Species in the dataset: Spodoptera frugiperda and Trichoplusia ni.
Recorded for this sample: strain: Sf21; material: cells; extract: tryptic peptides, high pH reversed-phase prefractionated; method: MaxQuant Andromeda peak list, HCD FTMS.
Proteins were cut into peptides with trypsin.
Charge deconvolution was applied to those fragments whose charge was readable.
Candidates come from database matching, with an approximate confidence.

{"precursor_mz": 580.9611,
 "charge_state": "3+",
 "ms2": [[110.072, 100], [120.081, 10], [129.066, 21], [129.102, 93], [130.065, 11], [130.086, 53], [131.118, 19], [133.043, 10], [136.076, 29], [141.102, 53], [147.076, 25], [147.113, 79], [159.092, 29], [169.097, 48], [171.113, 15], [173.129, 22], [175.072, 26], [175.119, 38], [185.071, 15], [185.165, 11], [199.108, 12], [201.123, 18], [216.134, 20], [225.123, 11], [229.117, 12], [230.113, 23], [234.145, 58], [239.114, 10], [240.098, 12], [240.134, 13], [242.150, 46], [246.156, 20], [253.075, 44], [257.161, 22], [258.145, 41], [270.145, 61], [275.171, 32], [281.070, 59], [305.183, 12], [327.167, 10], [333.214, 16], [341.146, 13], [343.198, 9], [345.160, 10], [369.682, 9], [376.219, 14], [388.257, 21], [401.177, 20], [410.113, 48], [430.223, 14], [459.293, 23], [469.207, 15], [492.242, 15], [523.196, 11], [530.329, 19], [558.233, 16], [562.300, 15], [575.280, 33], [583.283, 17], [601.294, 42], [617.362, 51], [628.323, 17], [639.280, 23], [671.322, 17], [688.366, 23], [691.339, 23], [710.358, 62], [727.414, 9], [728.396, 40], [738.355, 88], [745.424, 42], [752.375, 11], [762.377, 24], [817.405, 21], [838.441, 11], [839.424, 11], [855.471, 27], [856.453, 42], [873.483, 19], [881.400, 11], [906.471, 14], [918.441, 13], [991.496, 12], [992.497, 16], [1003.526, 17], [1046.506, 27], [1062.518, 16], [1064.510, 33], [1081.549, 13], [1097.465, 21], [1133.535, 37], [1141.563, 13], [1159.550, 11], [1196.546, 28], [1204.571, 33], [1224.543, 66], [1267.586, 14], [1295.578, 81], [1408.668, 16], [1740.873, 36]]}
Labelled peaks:
y1 +K 147.11
y2 +S 234.15
y3 +V 333.21
y8 906.47
y9 +P 1003.53
b3 +RED 401.18
b5 +LS 601.29
b6 +H 738.36
b6++ 369.68
b9 +PTQ 1064.51
b10 +C(+57.02) 1224.54
b11 +A 1295.58
b12 +I 1408.67
y1-H2O 129.10
y1-NH3 130.09
y2-H2O 216.13
b5-H2O 583.28
b8-H2O 918.44
b9-H2O 1046.51
a6 710.36
a10 1196.55
a11 1267.59
p-NH3+++ 575.28
p 1740.87
internal-PTQ 327.17
internal-C(+57.02)AI 345.16
internal-PTQC(+57.02)A 558.23
internal-PTQC(+57.02)AI 671.32
immonium H 110.07
immonium C(cam) 133.04
First choice: REDLSHPTQC(+57.02)AIVSK
Match probability: 0.99
Elemental formula: C72H121N23O25S
Calculated monoisotopic mass: 1739.8625 Da
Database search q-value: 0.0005
Precursor neutral mass: 1739.861 Da